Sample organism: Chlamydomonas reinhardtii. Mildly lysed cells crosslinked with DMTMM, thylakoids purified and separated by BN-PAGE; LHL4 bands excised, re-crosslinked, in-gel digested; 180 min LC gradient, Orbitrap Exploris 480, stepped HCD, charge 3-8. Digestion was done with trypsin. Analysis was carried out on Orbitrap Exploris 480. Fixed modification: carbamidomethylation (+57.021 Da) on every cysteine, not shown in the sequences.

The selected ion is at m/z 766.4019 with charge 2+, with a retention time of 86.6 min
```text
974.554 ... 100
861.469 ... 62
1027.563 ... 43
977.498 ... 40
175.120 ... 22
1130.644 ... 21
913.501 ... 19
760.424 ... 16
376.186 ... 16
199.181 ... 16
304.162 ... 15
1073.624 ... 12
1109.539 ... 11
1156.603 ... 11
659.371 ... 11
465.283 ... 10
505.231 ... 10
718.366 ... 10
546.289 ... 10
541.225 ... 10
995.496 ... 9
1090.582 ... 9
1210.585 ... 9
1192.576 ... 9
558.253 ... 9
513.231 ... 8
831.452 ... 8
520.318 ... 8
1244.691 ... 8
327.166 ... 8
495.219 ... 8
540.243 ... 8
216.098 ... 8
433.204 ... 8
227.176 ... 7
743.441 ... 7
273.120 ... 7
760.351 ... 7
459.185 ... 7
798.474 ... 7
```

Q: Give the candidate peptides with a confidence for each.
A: ADTNGVITTLLEER [0.99]

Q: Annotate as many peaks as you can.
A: [(175.120, "y1"), (216.098, "internal TN"), (273.120, "internal TNG"), (304.162, "y2"), (433.204, "y3"), (459.185, "b5"), (540.243, "b6-H2O"), (541.225, "b6-NH3"), (546.289, "y4"), (558.253, "b6"), (659.371, "y5"), (760.424, "y6"), (861.469, "y7"), (974.554, "y8"), (1073.624, "y9"), (1130.644, "y10"), (1244.691, "y11")]
Further peaks fit a co-eluting peptide: IITHPNFNGNTLDNDIM[Oxidation]LIK/3 at m/z 767.06, with b2 227.176, b4 465.283, y4 520.318, y8 977.498, y9 1090.582